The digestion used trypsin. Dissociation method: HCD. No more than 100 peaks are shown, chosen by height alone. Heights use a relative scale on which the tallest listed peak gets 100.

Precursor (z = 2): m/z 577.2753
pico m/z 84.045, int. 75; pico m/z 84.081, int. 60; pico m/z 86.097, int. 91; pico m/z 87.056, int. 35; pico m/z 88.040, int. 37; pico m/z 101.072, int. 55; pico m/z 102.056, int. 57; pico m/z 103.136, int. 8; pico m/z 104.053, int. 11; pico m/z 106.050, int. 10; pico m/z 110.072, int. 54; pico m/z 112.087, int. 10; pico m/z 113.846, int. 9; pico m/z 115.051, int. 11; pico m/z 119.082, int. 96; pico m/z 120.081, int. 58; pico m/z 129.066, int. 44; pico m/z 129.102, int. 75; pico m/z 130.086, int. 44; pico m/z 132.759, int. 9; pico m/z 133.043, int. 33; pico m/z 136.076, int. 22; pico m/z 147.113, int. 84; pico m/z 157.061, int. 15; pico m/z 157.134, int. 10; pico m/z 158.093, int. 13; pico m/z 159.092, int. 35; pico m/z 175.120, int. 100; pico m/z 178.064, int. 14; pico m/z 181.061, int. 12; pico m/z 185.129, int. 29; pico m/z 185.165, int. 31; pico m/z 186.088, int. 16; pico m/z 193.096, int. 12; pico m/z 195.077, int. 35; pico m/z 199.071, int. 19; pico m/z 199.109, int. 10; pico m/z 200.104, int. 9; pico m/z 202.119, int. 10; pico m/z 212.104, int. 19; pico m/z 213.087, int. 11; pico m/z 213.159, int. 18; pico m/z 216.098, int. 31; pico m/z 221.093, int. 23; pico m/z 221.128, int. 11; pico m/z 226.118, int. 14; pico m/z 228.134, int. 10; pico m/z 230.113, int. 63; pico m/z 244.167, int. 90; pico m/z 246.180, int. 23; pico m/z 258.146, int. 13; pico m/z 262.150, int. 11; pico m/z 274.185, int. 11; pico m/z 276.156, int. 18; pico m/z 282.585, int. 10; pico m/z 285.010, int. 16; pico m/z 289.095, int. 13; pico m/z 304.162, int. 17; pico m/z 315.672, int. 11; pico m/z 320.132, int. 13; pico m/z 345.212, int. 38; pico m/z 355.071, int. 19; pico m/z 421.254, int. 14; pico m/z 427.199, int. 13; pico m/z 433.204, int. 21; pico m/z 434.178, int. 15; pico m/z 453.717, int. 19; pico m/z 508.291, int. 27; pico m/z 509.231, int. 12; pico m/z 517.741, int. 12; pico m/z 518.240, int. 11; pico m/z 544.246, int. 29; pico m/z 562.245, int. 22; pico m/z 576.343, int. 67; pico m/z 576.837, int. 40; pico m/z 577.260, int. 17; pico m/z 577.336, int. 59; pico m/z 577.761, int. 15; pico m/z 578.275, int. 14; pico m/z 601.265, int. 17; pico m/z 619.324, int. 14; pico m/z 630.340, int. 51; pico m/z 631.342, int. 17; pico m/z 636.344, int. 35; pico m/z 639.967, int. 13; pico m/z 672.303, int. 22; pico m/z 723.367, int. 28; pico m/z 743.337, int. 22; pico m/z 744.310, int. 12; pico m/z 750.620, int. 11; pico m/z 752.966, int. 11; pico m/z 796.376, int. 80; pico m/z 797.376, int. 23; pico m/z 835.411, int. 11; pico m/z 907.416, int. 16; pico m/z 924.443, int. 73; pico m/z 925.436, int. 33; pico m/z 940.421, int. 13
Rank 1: TQQC(+57.02)QSFVR (near certain, 99%)
Formula: C47H76N16O16S; Monoisotopic mass: 1152.5346 Da; Intensity explained: 28%; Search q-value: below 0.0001; Residues whose order the peaks leave open: T1-Q2
Assignments: y1 175.120, y6 796.376, immonium Q-NH3 84.045, y7 924.443, b2 230.113, immonium F 120.081, immonium Q 101.072, y5 636.344, immonium C(cam) 133.043, y4 508.291, y6 iso1 797.376, b2-H2O 212.104, y7-H2O++ 453.717, y7-NH3 907.416, y3 421.254, y5-NH3 619.324, y1-NH3 158.093, y8-H2O++ 517.741, y2 274.185, b2-NH3 213.087, y8-H2O++ iso1 518.240, immonium R-NH3 112.087, a2 202.119